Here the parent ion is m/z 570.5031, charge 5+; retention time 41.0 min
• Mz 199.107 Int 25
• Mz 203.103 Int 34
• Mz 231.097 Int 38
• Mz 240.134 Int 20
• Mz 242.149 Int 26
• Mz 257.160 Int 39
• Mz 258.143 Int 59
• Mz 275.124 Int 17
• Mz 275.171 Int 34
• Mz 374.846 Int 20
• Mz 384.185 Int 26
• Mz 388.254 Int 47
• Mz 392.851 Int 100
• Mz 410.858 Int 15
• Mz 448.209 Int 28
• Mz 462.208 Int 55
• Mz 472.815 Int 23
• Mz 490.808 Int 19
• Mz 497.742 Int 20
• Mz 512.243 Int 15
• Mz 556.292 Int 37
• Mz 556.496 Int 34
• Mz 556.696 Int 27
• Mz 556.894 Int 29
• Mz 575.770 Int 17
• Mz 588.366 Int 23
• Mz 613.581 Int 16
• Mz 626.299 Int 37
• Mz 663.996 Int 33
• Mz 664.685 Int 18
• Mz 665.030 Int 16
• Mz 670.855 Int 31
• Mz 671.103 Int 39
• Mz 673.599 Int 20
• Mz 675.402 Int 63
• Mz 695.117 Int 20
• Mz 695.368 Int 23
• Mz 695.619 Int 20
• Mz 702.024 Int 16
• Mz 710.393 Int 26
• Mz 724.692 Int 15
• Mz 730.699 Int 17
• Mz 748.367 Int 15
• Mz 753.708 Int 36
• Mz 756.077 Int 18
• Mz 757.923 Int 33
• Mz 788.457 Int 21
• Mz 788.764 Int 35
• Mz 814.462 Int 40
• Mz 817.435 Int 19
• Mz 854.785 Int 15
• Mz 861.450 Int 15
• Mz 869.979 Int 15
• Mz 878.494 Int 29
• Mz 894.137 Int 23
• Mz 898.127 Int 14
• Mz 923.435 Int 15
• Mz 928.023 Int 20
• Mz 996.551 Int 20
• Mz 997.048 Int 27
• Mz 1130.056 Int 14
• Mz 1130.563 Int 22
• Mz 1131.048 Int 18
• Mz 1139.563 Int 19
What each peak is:
y(6)+ 675.40
y(2)-NH3+ 258.14
y(3)+ 388.25
y(14)++ 814.46
y(2)-H2O+ 257.16
y(24)^5 556.29
y(2)+ 275.17
y(24)^5 M+1 556.50
y(13)++ 757.92
y(15)++ 878.49
y(24)^5 M+3 556.89
y(17)++ M+1 997.05
y(24)^5 M+2 556.70
y(18)+++ 710.39
a(3)+ 242.15
y(5)+ 588.37
y(23)+++ 894.14
y(16)++ 928.02
y(17)++ 996.55
y(21)+++ 817.44
b(20)++ 1131.05
y(19)+++ 756.08
y(15)-NH3++ 869.98
Candidate sequences:
- APTESPHHHVQLCERPQILSSILQK	confident, 99%
Modified residues: none
Calculated monoisotopic mass: 2847.4814 Da
Error: -0.8 ppm
Measured neutral mass: 2847.479 Da

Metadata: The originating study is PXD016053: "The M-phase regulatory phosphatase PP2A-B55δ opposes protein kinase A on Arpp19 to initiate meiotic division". The origin of the sample is Xenopus laevis. The study asks which phosphatase dephosphorylates Arpp19 at serine 109 to release Xenopus oocytes from prophase arrest in response to progesterone, and identifies PP2A-B55δ. Proteomic analysis by LC-MS/MS was used in support of this work. Digest: trypsin. The instrument used was Q Exactive Plus.